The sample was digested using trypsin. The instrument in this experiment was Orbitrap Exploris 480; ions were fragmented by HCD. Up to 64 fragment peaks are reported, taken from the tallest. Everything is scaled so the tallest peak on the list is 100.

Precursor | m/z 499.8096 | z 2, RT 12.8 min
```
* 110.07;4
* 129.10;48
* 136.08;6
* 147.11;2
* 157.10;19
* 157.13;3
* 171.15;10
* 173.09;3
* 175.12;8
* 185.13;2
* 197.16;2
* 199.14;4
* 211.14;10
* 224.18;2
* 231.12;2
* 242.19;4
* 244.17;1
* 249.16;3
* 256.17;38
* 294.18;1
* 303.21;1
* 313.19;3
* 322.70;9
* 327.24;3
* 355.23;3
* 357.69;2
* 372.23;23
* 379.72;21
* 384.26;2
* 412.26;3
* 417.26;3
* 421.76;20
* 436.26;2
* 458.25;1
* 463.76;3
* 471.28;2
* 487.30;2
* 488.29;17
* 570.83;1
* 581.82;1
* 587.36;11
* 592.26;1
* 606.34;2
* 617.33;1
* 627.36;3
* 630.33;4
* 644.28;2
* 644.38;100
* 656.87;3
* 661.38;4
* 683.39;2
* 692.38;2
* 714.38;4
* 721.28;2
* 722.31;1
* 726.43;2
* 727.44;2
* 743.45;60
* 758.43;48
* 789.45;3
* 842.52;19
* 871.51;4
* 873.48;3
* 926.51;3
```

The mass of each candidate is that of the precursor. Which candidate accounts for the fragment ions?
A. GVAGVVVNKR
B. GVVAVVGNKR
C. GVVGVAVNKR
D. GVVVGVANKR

Answer: D (GVVVGVANKR).

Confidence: 99%
Interpreted peaks: 129.10 a2+, 157.10 b2+, 171.15 VV-CO internal, 175.12 y1+, 199.14 VV internal, 256.17 b3+, 294.18 y5++, 303.21 y2+, 322.70 y6++, 327.24 a4+, 355.23 b4+, 372.23 y7++, 384.26 a5+, 412.26 b5+, 417.26 y3+, 421.76 y8++, 488.29 y4+, 587.36 y5+, 627.36 y6-NH3+, 644.38 y6+, 726.43 y7-NH3+, 743.45 y7+, 842.52 y8+